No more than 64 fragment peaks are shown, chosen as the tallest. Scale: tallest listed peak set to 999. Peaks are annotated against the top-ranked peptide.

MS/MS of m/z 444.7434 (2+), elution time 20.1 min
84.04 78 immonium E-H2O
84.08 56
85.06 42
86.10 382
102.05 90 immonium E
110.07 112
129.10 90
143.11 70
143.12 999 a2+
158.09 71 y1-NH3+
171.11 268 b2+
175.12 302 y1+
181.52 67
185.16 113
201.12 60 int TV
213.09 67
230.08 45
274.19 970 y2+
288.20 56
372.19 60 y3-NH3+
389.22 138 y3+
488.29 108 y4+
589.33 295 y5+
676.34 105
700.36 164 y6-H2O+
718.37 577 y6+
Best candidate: AVETVDVR
Match probability: 99%
Alternative assignments: nothing close
Mods: none
Chemical formula: C37H65N11O14
Calculated monoisotopic mass: 887.4712 Da
Bonds covered: 6 of 7
Source protein: Tyrosine kinase-like (TKL) protein (TGME49_301270, A0A125YK18)
Observed mass: 887.472 Da

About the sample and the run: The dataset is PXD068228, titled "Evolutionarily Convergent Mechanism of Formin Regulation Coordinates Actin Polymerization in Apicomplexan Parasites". Taxonomy: Toxoplasma gondii ME49. Recorded for this sample: strain: ME49; extract: in-gel tryptic digest. Proteolysis was carried out with trypsin. The mass spectrometer was Orbitrap Eclipse.